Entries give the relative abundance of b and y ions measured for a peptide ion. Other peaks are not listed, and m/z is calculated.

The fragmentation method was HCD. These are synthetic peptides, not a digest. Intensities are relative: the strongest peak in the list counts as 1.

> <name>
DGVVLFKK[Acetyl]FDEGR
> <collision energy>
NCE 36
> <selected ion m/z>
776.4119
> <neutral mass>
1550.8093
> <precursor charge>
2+
No.	Ion m/z	Int.	Ion
1	1280.700	0.21	y10
2	1181.631	0.57	y9
3	1068.547	0.82	y8
4	929.545	0.02	b8
5	921.479	0.53	y7
6	793.384	0.53	y6
7	718.898	0.02	y12 2+
8	640.854	0.06	y10 2+
9	623.278	0.25	y5
10	591.319	0.08	y9 2+
11	534.777	0.11	y8 2+
12	484.277	0.05	b5
13	476.210	0.09	y4
14	461.243	0.12	y7 2+
15	371.193	0.32	b4
16	361.183	0.45	y3
17	272.124	1.00	b3
18	232.140	0.22	y2
19	175.119	0.07	y1
20	173.056	0.08	b2
END

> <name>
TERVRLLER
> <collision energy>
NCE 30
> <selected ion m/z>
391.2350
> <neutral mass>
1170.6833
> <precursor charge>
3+
No.	Ion m/z	Int.	Ion
1	530.330	0.75	y4
2	499.293	0.75	b8 2+
3	434.772	0.25	b7 2+
4	417.246	0.75	y3
5	393.253	1.00	y6 2+
6	321.688	0.50	b5 2+
7	304.162	0.50	y2
8	175.119	1.00	y1
END

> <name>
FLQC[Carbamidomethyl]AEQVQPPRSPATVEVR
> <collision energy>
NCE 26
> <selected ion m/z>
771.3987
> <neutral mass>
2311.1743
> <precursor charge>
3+
No.	Ion m/z	Int.	Ion
1	1104.514	0.01	b9
2	1026.518	0.10	y18 2+
3	962.489	0.23	y17 2+
4	882.474	0.13	y16 2+
5	846.955	0.10	y15 2+
6	782.434	0.07	y14 2+
7	771.436	1.00	y7
8	718.404	0.07	y13 2+
9	668.870	0.08	y12 2+
10	604.841	0.17	y11 2+
11	549.249	0.02	b4
12	389.218	0.04	b3
13	261.160	0.04	b2
END

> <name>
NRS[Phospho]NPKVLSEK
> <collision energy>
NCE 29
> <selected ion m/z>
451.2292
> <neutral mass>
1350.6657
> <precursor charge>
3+
No.	Ion m/z	Int.	Ion
1	800.488	0.02	y7
2	777.340	0.04	b6
3	703.435	0.12	y6
4	649.245	0.04	b5
5	603.287	0.03	b10 2+
6	575.340	1.00	y5
7	552.193	0.12	b4
8	538.766	0.06	b9 2+
9	495.250	0.07	b8 2+
10	476.271	0.59	y4
11	438.708	0.11	b7 2+
12	400.747	0.24	y7 2+
13	389.174	0.07	b6 2+
14	363.187	0.40	y3
15	288.174	0.05	y5 2+
16	276.155	0.10	y2
17	271.151	0.16	b2
18	147.113	0.47	y1
END

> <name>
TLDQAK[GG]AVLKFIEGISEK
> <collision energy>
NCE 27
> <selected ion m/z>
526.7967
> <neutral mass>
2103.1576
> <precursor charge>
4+
No.	Ion m/z	Int.	Ion
1	922.488	0.29	y8
2	842.437	0.09	b7
3	823.977	0.39	y14 2+
4	788.459	0.09	y13 2+
5	775.420	0.14	y7
6	668.377	0.42	y17 3+
7	667.390	1.00	y12 2+
8	665.380	0.15	b11 2+
9	662.336	0.32	y6
10	631.871	0.48	y11 2+
11	630.683	1.00	y16 3+
12	592.340	0.07	y15 3+
13	582.337	0.35	y10 2+
14	549.654	0.08	y14 3+
15	533.293	0.34	y5
16	529.262	0.17	b5
17	525.975	0.20	y13 3+
18	525.795	0.16	y9 2+
19	476.271	0.07	y4
20	458.225	0.05	b4
21	388.213	0.06	y7 2+
22	386.203	0.11	b6 2+
23	363.187	0.19	y3
24	330.166	0.07	b3
25	267.150	0.05	y5 2+
26	215.139	0.36	b2
27	147.113	0.07	y1
END

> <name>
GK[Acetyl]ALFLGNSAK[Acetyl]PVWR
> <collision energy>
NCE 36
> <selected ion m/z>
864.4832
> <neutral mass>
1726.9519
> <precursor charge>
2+
No.	Ion m/z	Int.	Ion
1	1500.832	0.10	y13
2	1429.795	0.14	y12
3	1316.711	0.48	y11
4	1169.643	0.62	y10
5	1056.558	1.00	y9
6	999.537	0.17	y8
7	885.494	0.22	y7
8	798.462	0.14	y6
9	727.425	0.14	y5
10	559.324	0.05	b5
11	557.319	0.57	y4
12	460.267	0.01	y3
13	412.255	0.09	b4
14	361.198	0.10	y2
15	299.171	0.82	b3
16	228.134	0.59	b2
17	175.119	0.19	y1
END

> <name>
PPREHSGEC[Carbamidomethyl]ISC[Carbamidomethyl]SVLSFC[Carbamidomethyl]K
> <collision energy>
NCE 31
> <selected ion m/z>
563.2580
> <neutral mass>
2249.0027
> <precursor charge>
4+
No.	Ion m/z	Int.	Ion
1	1087.491	0.02	y9
2	1000.459	0.08	y8
3	890.411	0.06	b8
4	840.428	0.20	y7
5	798.848	0.16	b14 2+
6	753.396	0.15	y6
7	749.314	0.40	b13 2+
8	705.798	0.14	b12 2+
9	654.328	1.00	y5
10	625.783	0.44	b11 2+
11	582.267	0.49	b10 2+
12	541.244	0.76	y4
13	525.725	0.83	b9 2+
14	454.212	0.33	y3
15	445.709	0.13	b8 2+
16	417.524	0.31	b11 3+
17	381.188	0.02	b7 2+
18	350.819	0.05	b9 3+
19	327.668	0.05	y5 2+
20	307.143	0.35	y2
21	271.126	0.04	y4 2+
22	147.113	0.11	y1
END